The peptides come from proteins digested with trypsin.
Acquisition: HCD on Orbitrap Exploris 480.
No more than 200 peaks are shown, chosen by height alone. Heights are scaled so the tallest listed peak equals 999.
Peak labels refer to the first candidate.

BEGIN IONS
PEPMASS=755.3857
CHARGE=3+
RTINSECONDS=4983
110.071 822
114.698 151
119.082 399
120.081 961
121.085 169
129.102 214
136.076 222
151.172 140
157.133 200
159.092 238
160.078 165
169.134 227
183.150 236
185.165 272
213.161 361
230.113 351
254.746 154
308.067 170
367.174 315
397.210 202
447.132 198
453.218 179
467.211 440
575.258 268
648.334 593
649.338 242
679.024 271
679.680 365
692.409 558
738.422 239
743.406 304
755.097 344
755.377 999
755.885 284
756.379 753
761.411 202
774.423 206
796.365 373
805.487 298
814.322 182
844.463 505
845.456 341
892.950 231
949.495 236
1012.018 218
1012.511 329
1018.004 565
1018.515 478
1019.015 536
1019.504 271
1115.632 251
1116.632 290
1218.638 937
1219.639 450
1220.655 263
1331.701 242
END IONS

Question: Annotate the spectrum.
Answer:
110.071: Imm-H
120.081: Imm-F
121.085: Imm-F iso1
136.076: Imm-Y
230.113: b2
367.174: b3
467.211: b8 2+
575.258: b10 2+
692.409: y5
755.377: prec 3+
796.365: b7
805.487: y6
892.950: y14 2+
949.495: y15 2+
1018.004: y16 2+
1115.632: y8
1116.632: y8 iso1
1218.638: y9
1219.639: y9 iso1
1331.701: y10

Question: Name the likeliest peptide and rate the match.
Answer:
* TQHLSNDHICYFLYQILR (99%)

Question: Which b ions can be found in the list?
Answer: b2, b3, b7, b8 and b10.